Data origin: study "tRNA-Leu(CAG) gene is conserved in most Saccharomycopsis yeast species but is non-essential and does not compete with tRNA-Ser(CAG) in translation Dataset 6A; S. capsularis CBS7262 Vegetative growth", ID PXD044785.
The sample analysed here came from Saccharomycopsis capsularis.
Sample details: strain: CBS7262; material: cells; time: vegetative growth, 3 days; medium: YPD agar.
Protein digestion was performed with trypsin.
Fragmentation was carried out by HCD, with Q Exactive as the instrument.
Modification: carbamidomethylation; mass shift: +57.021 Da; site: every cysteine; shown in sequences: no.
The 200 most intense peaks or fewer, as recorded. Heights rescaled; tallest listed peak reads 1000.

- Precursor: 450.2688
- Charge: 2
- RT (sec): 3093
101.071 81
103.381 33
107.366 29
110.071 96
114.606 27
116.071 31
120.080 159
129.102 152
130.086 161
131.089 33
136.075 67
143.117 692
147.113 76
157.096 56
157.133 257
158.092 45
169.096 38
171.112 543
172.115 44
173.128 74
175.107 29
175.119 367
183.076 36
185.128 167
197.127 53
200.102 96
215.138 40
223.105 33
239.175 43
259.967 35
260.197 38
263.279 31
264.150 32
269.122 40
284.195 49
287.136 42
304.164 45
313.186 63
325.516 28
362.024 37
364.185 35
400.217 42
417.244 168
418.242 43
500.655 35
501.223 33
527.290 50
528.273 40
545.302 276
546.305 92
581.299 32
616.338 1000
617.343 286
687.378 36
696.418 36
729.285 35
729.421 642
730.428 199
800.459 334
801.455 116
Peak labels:
175.119  y1
417.244  y3
545.302  y4
616.338  y5
729.421  y6
800.459  y7
171.112  b2
284.195  b3
158.092  y1-NH3
287.136  y2-NH3
400.217  y3-NH3
527.290  y4-H2O
528.273  y4-NH3
264.150  y4-H2O²⁺
143.117  a2
157.133  AI-CO internal
185.128  AI internal
200.102  AQ internal
313.186  IAQ internal
101.071  imm(Q)
172.115  b2 13C
546.305  y4 13C
617.343  y5 13C
730.428  y6 13C
801.455  y7 13C
Hits:
1. VAIAQLER (confidence 0.99)
Mods: none | Chemical formula: C39H70N12O12 | Calculated monoisotopic mass: 898.5236 Da | Error: -0.6 ppm | Matched intensity: 76% | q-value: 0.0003